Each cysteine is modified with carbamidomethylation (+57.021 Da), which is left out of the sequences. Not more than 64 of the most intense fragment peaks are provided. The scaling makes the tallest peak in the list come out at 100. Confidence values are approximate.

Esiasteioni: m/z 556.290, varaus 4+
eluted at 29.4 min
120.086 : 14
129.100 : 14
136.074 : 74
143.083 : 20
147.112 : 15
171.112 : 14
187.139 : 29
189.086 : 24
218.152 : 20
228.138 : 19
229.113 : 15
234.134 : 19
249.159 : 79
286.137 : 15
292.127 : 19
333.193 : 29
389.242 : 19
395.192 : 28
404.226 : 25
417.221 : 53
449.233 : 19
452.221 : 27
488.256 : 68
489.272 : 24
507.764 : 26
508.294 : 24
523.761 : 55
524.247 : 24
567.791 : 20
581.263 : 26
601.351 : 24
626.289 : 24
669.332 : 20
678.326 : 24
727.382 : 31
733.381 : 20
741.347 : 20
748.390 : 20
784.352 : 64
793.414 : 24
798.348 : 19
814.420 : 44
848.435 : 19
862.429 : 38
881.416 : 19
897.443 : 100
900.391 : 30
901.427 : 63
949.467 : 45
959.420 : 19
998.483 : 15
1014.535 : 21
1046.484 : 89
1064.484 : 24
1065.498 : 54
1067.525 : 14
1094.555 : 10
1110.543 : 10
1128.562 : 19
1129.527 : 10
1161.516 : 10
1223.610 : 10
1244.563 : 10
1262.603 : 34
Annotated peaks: 147.112 is y1, 189.086 is b2, 389.242 is y3, 507.764 is y9++, 508.294 is y4-H2O, 727.382 is y6, 733.381 is y13-H2O++, 748.390 is b14++, 814.420 is y7, 901.427 is y8, 1014.535 is y9, 1110.543 is y10-H2O, 1128.562 is y10
Shortlist:
  STVADKHELLNLSSSNHLEK 0.90
Monoisotopic mass: 2221.1339 Da | Backbone bonds with an ion: 8 of 19 | Precursor neutral mass: 2221.131 Da | Residues the ladder does not order: S1-T2, V3-L10, S15-H17, L18-E19

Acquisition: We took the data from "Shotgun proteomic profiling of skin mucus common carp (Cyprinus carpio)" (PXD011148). Sample from Cyprinus carpio. The digest was prepared with trypsin. The instrument in this experiment was TripleTOF 5600.